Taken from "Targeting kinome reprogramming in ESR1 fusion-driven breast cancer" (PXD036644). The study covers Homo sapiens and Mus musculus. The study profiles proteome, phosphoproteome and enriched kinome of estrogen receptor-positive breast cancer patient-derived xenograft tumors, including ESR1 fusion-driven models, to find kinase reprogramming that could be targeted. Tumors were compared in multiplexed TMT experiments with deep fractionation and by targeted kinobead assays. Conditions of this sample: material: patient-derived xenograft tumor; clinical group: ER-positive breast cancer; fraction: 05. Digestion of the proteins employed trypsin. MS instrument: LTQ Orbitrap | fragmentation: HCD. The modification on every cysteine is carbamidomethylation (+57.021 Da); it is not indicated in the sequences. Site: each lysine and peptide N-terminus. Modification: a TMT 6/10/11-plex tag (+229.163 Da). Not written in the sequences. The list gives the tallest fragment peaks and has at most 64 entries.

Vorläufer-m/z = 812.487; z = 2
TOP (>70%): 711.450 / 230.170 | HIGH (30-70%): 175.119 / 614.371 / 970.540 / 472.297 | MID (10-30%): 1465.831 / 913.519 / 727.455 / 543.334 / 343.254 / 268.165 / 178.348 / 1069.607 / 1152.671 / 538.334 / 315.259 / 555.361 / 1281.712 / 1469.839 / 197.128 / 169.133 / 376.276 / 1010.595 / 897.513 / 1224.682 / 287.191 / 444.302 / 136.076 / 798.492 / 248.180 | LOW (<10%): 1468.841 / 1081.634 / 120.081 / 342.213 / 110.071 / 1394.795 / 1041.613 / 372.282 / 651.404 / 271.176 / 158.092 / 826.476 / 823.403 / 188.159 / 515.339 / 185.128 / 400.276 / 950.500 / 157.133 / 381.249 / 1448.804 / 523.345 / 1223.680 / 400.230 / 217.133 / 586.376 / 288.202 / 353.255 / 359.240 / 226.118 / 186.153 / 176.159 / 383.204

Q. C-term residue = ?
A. Arginine (R).

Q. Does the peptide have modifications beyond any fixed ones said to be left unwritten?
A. No modifications to list.

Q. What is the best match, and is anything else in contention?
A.
#1 LEAALADGVPVALR | 99%

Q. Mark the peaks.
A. 157.133 = int AL-CO, 158.092 = y1-NH3+, 169.133 = int VP-CO, 175.119 = y1+, 185.128 = int AL, 197.128 = int VP, 230.170 = intact tag, 268.165 = int PVA, 271.176 = y2-NH3+, 288.202 = y2+, 315.259 = a1+, 342.213 = y3-NH3+, 343.254 = b1+, 359.240 = y3+, 381.249 = int PVAL, 444.302 = a2+, 472.297 = b2+, 515.339 = a3+, 538.334 = y5-NH3+, 543.334 = b3+, 555.361 = y5+, 586.376 = a4+, 614.371 = b4+, 711.450 = y7+, 727.455 = b5+, 798.492 = b6+, 826.476 = y8+, 897.513 = y9+, 913.519 = b7+, 970.540 = b8+, 1010.595 = y10+, 1041.613 = a9+, 1069.607 = b9+, 1081.634 = y11+, 1152.671 = y12+, 1281.712 = y13+